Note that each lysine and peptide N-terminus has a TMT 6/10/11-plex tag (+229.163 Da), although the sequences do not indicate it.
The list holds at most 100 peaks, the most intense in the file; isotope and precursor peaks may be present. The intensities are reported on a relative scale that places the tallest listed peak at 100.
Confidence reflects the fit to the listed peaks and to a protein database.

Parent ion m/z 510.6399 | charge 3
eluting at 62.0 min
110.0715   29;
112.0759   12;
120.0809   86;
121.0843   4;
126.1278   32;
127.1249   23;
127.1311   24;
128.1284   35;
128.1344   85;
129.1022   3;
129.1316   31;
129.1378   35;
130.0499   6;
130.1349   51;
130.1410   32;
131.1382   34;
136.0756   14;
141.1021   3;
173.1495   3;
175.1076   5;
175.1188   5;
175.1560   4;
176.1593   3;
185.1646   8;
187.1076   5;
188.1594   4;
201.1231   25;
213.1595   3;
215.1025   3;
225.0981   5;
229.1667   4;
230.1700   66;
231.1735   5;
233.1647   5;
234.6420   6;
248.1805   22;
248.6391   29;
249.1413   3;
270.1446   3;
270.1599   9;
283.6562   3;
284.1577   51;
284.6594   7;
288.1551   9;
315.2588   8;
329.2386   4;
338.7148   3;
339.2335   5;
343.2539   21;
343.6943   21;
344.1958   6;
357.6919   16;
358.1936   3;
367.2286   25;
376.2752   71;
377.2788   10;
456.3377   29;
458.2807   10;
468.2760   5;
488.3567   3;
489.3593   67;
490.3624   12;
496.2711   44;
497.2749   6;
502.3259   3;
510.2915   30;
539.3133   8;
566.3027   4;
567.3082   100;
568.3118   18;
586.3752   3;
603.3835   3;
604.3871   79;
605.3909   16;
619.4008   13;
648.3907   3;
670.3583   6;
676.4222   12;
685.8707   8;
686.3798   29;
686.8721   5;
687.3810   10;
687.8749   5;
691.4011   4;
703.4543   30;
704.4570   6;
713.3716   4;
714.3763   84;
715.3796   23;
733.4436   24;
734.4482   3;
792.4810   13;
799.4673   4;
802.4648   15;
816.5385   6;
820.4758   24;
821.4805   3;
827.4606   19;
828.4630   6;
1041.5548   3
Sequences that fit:
- HEAFLVDLK | very strong
Modified residues: only the fixed ones
Formula: C66[13C]8H118N14[15N]2O18
Protein match: Spectrin alpha, erythrocytic 1 (SPTA1, F6ZK25)
Position in protein: 932-940
Neutral mass: 1528.898 Da
Order taken from the database: none
Marked peaks: 376.2752 is y1, 489.3593 is y2, 604.3871 is y3, 703.4543 is y4, 816.5385 is y5, 367.2286 is b1, 496.2711 is b2, 248.6391 is b2++, 567.3082 is b3, 284.1577 is b3++, 714.3763 is b4, 357.6919 is b4++, 827.4606 is b5, 1041.5548 is b7, 586.3752 is y3-H2O, 339.2335 is a1, 468.2760 is a2, 539.3133 is a3, 686.3798 is a4, 799.4673 is a5, 185.1646 is int. LV-CO, 187.1076 is int. VD-CO, 213.1595 is int. LV, 215.1025 is int. VD, 110.0715 is Imm-H, 120.0809 is Imm-F, 230.1700 is intact tag, 126.1278 is reporter ion, 127.1249 is reporter ion, 127.1311 is reporter ion, 128.1284 is reporter ion, 128.1344 is reporter ion, 129.1316 is reporter ion, 129.1378 is reporter ion, 130.1349 is reporter ion, 130.1410 is reporter ion, 131.1382 is reporter ion, 121.0843 is Imm-F M+1, 231.1735 is intact tag M+1, 249.1413 is b2++ M+1, 284.6594 is b3++ M+1, 358.1936 is b4++ M+1, 377.2788 is y1 M+1, 490.3624 is y2 M+1, 497.2749 is b2 M+1, 568.3118 is b3 M+1, 605.3909 is y3 M+1, 687.3810 is a4 M+1, 704.4570 is y4 M+1, 715.3796 is b4 M+1, 828.4630 is b5 M+1

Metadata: The sample material stems from Equus caballus. Recorded for this sample: strain: Warmblood; material: gluteus medius muscle; mixed groups: myofibrillar myopathy and control horses in one TMT10 set; extract: RIPA buffer protein extract, tryptic peptides. The digest was prepared with trypsin. Analysis was carried out on Q Exactive HF.